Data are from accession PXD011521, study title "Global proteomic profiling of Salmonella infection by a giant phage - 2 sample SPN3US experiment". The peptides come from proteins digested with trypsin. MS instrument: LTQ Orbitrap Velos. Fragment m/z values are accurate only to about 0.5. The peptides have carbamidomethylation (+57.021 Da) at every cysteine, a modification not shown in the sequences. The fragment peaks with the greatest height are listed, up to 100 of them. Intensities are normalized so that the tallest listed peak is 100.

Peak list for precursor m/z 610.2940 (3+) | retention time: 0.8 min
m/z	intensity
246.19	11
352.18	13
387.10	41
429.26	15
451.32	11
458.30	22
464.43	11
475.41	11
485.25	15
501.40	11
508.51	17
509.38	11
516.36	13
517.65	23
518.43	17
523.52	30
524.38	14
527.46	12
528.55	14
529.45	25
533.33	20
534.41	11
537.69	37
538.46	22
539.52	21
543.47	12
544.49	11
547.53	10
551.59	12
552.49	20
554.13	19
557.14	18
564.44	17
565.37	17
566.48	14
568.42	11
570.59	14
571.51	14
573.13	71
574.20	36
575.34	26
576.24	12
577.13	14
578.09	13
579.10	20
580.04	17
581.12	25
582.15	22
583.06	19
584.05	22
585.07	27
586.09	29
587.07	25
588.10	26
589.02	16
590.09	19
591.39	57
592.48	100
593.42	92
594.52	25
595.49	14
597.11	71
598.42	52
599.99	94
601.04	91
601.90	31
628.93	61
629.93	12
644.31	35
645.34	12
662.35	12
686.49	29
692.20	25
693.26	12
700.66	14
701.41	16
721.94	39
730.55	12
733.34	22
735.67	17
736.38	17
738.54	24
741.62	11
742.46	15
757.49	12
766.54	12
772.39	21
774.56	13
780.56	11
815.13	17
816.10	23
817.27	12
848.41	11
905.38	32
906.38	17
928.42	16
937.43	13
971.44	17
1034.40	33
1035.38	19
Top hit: VVVMSQGNIEQADAPDR
How sure: 99%
Elemental formula: C75H125N23O28S
Calculated mass: 1827.8785 Da
Share of listed intensity explained: 21%
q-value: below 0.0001
Precursor neutral mass: 1827.860 Da
Residues whose order the peaks leave open: Q6-G7, N8-I9, Q11-A12, P15-R17
Interpreted peaks:
* 387.10 = y3
* 429.26 = b4
* 451.32 = y8++
* 458.30 = y4
* 516.36 = b5
* 529.45 = b10++
* 573.13 = y5
* 574.20 = y5 iso1
* 628.93 = b12++
* 644.31 = y6 or b6
* 686.49 = b13++
* 701.41 = b7
* 721.94 = b14++
* 766.54 = y14++
* 772.39 = y7
* 816.10 = y15++
* 928.42 = b9